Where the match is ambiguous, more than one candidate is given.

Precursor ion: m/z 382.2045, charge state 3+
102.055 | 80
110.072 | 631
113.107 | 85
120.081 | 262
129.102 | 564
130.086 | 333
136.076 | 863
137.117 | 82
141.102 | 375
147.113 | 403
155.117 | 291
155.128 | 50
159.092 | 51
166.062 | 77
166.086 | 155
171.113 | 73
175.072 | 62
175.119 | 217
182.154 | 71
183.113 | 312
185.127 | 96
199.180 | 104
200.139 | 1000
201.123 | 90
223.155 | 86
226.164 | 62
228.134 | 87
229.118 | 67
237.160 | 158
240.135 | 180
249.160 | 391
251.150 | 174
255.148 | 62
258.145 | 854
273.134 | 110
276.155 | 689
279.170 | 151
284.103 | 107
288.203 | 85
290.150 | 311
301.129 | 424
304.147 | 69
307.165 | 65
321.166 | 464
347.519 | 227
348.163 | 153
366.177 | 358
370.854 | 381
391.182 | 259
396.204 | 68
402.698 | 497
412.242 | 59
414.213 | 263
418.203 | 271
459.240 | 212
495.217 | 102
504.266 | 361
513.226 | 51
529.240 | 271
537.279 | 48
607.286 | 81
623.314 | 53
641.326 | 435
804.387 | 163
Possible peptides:
#1 NILYHLDEK (prob. 0.99)
Modified residues: none
Formula: C52H81N13O16
Calculated monoisotopic mass: 1143.5924 Da
Explained intensity: 65%
Organism: Homo sapiens
Order taken from the database: N1-I2
Ions assigned:
102.055 → E immonium
110.072 → H immonium
129.102 → y(1)-H2O
130.086 → y(1)-NH3
136.076 → Y immonium
147.113 → y(1)
200.139 → a(2)
201.123 → int(LD-CO)
223.155 → int(HL-CO)
228.134 → b(2)
229.118 → int(LD)
251.150 → int(HL)
258.145 → y(2)-H2O
273.134 → int(YH-CO)
276.155 → y(2)
301.129 → int(YH)
321.166 → y(5)^2+
366.177 → int(HLD)
391.182 → y(3)
402.698 → y(6)^2+
414.213 → int(LYH)
459.240 → y(7)^2+
495.217 → int(HLDE)
504.266 → y(4)
529.240 → int(YHLD)
623.314 → y(5)-H2O
641.326 → y(5)
804.387 → y(6)

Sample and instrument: The analysed material came from Homo sapiens. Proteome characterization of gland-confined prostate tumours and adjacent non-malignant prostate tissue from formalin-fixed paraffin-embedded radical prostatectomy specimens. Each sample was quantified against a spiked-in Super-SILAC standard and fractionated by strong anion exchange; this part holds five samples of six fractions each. enzyme=trypsin. Spectra were acquired by HCD fragmentation.